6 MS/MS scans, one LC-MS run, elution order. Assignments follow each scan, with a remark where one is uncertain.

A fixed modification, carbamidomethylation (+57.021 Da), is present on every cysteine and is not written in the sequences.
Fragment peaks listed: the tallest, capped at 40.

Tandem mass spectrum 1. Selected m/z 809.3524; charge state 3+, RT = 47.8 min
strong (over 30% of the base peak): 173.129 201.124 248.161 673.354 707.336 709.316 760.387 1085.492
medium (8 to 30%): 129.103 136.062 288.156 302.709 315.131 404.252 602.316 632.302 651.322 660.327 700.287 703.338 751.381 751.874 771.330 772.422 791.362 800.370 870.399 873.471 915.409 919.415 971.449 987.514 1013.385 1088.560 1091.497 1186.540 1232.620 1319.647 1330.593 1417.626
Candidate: GSKS[Phospho]EDSELPPQTASEAPSEGSR
Probability: 0.20
Other contenders: GSKSEDS[Phospho]ELPPQTASEAPSEGSR (0.20); GS[Phospho]KSEDSELPPQTASEAPSEGSR (0.20)
Localization is not certain.
Measured neutral mass: 2425.035 Da
Ions assigned (first sequence): y6 632.302; y7 703.338; y14^2 707.336; b9-98 915.409; y9 919.415; b9 1013.385; y11 1091.497

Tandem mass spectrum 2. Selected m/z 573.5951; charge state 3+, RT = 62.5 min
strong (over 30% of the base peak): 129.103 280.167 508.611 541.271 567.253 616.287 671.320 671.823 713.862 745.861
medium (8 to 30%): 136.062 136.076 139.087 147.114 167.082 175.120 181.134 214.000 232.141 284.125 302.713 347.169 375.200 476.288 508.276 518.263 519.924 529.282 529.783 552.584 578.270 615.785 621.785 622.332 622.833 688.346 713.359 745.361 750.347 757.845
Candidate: S[Phospho]PLVSPSKS[Phospho]LEEGTK
Probability: 0.50
Other contenders: S[Phospho]PLVSPSKSLEEGT[Phospho]K (0.35)
Localization is not certain.
Measured neutral mass: 1717.763 Da
Ions assigned (first sequence): y1-18 129.103; y1 147.114; b2-98 167.082; b3-98 280.167; y10-98^2 529.282; y10-98^2 13C 529.783; y10^2 578.270; y11^2 621.785; y12-98^2 622.332; y12-98^2 13C 622.833; y12^2 671.320; y12^2 13C 671.823; y7-98 745.361

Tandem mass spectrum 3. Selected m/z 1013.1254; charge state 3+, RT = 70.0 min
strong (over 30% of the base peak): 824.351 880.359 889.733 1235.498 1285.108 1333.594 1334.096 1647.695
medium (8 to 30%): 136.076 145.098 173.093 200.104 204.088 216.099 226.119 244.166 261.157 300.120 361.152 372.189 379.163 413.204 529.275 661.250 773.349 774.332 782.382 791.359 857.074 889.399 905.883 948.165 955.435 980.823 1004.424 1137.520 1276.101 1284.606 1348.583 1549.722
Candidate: ATAQPPTETGESSQAEENIEAVDET[Phospho]KPK
Probability: 0.50
Measured neutral mass: 3036.354 Da
Ions assigned: a2 145.098; b2 173.093; b3-18 226.119; y2 244.166; b4 372.189; y13^2 791.359; y24-98^2 1284.606; y24-98^2 13C 1285.108; y24^2 1333.594; y24^2 13C 1334.096

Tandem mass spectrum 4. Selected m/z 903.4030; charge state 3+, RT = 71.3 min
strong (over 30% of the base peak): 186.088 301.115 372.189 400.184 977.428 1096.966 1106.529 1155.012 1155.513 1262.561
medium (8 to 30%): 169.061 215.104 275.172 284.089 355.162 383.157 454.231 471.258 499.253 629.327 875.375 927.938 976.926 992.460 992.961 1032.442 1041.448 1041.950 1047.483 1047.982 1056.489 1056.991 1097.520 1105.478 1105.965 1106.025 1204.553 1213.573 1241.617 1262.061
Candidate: GQDVVQEWQETS[Phospho]PTREEPAGEQK
Probability: 0.80
Other contenders: GQDVVQEWQET[Phospho]SPTREEPAGEQK (0.10)
Localization is not certain.
Measured neutral mass: 2707.187 Da
Ions assigned (first sequence): b2-17 169.061; b2 186.088; int DV 215.104; y2 275.172; b3-17 284.089; b3 301.115; int EPAG 355.162; a4 372.189; b4-17 383.157; b4 400.184; a5 471.258; b5 499.253; y6 629.327; y15-17^2 875.375; y16-98^2 927.938; y16^2 976.926; y16^2 13C 977.428; y17-98^2 992.460; y17-98^2 13C 992.961; y17-18^2 1032.442; y17^2 1041.448; y17^2 13C 1041.950; y18-98^2 1056.489; y18-98^2 13C 1056.991; y18-17^2 1096.966; y18^2 1105.478; y19-98^2 1106.025; y19^2 1155.012; y19^2 13C 1155.513; y20^2 1204.553; y11 1241.617; y21^2 1262.061; y21^2 13C 1262.561

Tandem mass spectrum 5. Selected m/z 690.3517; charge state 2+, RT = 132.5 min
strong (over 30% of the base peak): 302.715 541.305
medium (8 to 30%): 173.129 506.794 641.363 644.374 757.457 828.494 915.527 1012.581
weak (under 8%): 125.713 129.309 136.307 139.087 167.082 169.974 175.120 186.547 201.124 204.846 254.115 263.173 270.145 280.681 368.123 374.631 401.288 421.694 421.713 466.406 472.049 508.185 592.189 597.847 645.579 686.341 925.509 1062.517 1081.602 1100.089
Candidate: SIS[Phospho]PSALQDLLR
Probability: 0.99
Elemental formula: C56H99N16O22P | Measured neutral mass: 1378.689 Da
Ions assigned: a2 173.129; y1 175.120; b2 201.124; b3-98 270.145; b3 368.123; y3 401.288; y9^2 506.794; y10-98^2 541.305; y11-98^2 597.847; parent-98^2 641.363; y5 644.374; y6 757.457; y7 828.494; y8 915.527; y9 1012.581; y10-98 1081.602

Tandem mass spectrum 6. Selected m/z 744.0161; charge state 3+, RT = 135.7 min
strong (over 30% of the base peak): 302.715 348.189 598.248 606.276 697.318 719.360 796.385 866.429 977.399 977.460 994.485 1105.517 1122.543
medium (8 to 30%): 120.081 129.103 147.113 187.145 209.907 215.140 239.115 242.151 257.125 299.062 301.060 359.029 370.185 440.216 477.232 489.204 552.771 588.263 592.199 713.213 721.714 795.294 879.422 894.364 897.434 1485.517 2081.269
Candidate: TGS[Phospho]PGSEVVTLQQFLEESNK
Probability: 0.55
Other contenders: TGSPGS[Phospho]EVVTLQQFLEESNK (0.20); T[Phospho]GSPGSEVVTLQQFLEESNK (0.20)
Localization is not certain.
Measured neutral mass: 2229.026 Da
Ions assigned (first sequence): F immonium 120.081; y1-18 129.103; y1 147.113; int TL-28 187.145; int TL 215.140; int LQ 242.151; int QQ 257.125; y3 348.189; y4 477.232; y9-18^2 552.771; y5-18 588.263; b7-98 598.248; y5 606.276; b8-98 697.318; y6 719.360; b8 795.294; b9-98 796.385; y7 866.429; b9 894.364; b10-98 897.434; b10-18 977.399; y8-17 977.460; y8 994.485; y9-17 1105.517; y9 1122.543

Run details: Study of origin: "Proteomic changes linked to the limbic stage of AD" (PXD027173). Species sampled: Homo sapiens. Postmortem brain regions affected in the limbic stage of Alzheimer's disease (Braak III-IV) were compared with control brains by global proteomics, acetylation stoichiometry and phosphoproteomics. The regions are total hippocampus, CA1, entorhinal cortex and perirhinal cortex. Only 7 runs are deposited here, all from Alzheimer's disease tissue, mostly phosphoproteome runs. Cryostat sections lysed in SDS/DTT, alkylated, ethanol precipitated; lysines chemically acetylated with NAS-d3 for global/acetylome, or Fe(III)-IMAC phosphopeptide enrichment; tryptic digestion; nanoLC C18 on Q Exactive HF-X, top20 or top15 DDA. The proteins were cleaved with trypsin. Fragmented using HCD.